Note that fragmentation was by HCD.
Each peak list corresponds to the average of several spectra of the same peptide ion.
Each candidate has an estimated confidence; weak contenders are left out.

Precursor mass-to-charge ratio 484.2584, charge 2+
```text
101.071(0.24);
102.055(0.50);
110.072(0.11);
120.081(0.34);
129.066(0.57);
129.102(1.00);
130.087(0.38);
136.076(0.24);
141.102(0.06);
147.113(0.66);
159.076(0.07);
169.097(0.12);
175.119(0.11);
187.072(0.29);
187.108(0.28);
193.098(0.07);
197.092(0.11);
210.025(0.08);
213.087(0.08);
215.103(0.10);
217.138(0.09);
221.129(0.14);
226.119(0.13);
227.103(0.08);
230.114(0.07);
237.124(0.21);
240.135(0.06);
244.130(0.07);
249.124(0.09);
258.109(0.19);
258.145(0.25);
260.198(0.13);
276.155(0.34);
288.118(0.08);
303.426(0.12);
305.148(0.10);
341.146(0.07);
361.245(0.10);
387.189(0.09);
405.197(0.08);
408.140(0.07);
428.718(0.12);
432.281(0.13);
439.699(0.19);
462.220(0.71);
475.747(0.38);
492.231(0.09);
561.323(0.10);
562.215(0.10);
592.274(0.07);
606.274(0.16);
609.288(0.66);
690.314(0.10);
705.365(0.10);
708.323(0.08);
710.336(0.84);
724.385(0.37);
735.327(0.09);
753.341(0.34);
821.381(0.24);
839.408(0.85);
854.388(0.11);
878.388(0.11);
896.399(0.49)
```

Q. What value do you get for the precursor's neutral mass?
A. It comes to 966.502 Da, via (m/z − 1.00728) × 2.

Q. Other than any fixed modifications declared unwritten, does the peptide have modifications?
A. None to report.

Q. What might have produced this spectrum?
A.
1. KDYEATLK [99%]

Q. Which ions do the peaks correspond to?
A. 102.055 [Imm-E], 129.102 [y1-H2O], 130.087 [y1-NH3], 136.076 [Imm-Y], 147.113 [y1], 226.119 [b2-H2O], 227.103 [b2-NH3], 244.130 [b2], 260.198 [y2], 361.245 [y3], 408.140 [internal-DYE], 432.281 [y4], 475.747 [precursor-NH3^2], 561.323 [y5], 690.314 [b6-H2O], 708.323 [b6], 724.385 [y6], 839.408 [y7]